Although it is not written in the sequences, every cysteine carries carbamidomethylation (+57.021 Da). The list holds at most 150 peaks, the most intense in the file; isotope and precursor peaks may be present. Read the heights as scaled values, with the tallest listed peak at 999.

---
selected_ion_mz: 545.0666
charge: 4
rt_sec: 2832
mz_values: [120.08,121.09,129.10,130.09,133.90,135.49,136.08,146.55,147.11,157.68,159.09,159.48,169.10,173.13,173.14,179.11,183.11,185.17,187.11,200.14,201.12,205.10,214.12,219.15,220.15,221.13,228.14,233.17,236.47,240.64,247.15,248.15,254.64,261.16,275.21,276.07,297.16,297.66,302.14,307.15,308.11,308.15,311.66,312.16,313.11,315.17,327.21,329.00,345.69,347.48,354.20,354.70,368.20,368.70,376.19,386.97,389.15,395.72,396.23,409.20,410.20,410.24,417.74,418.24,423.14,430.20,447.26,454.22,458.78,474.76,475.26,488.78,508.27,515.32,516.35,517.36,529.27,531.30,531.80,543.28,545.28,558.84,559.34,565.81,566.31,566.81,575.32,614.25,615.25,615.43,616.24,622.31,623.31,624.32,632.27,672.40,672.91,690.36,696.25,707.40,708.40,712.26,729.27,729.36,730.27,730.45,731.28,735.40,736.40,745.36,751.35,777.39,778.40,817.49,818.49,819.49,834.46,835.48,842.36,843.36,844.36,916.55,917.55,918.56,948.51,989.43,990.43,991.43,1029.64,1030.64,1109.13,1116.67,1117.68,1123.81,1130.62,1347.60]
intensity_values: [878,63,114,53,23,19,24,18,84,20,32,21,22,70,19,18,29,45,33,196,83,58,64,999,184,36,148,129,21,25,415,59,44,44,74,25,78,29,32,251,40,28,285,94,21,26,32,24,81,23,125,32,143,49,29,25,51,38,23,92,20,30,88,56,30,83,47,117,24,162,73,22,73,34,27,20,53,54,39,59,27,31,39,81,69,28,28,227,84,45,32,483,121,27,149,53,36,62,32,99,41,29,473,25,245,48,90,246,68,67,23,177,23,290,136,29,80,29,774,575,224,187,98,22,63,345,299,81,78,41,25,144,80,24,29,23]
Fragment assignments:
- y1, 147.11
- y2, 275.21
- y4, 516.35
- y5, 615.43
- y6, 730.45
- y7, 817.49
- y8, 916.55
- y8²⁺, 458.78
- y9, 1029.64
- y9²⁺, 515.32
- y10, 1116.67
- y10²⁺, 558.84
- y12²⁺, 672.40
- b3, 409.20
- b3²⁺, 205.10
- b4, 508.27
- b4²⁺, 254.64
- b5, 622.31
- b5²⁺, 311.66
- b6, 735.40
- b6²⁺, 368.20
- b7, 834.46
- b7²⁺, 417.74
- b8, 948.51
- b8²⁺, 474.76
- b9²⁺, 531.30
- y1-H2O, 129.10
- y1-NH3, 130.09
- b10-H2O, 1130.62
- b10-H2O²⁺, 565.81
- a6, 707.40
- int NLS-H2O, 297.16
- int VSD, 302.14
- int NLS, 315.17
- int VNI, 327.21
- int SDVQ, 430.20
- b5²⁺ isotope, 312.16
- b6²⁺ isotope, 368.70
- b3 isotope, 410.20
- b7²⁺ isotope, 418.24
- b8²⁺ isotope, 475.26
- b9²⁺ isotope, 531.80
- y10²⁺ isotope, 559.34
- b10-H2O²⁺ isotope, 566.31
- b5 isotope, 623.31
- y12²⁺ isotope, 672.91
- a6 isotope, 708.40
- b6 isotope, 736.40
- y7 isotope, 818.49
- y7 2nd isotope, 819.49
- y8 isotope, 917.55
- y8 2nd isotope, 918.56
- y9 isotope, 1030.64
- y10 isotope, 1117.68
Proposed peptides:
1. RHDVNIVNLSLVSDVQIKK | very high
Chemical formula: C95H165N29O29 | Matched intensity: 34% | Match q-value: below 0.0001 | Precursor neutral mass: 2176.237 Da | Order not shown by the fragments: R1-D3, Q16-I17

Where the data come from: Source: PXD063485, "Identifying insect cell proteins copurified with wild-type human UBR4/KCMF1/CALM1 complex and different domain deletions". Sample organism: Trichoplusia ni. Human UBR4/KCMF1/CALM1 E4 ubiquitin ligase complexes (wild type and deletions of the KCMF1 ZZ-DZB domain, the UBR4 BS2 domain or the UBR4 UBL domain) were purified from insect cells. LC-MS identified insect proteins that copurify with the complexes, looking for proteins lost on domain deletion. Digests with three proteases were used to map the native N-termini of the copurified proteins. Each run is a combined search result covering several complex variants. Conditions of this sample: strain: High Five cells; material: purified recombinant human UBR4/KCMF1/CALM1 complex with copurified insect proteins; extract: HisTrap affinity and size-exclusion purification. enzyme=trypsin. Fragmentation: HCD; instrument: Orbitrap Exploris 480.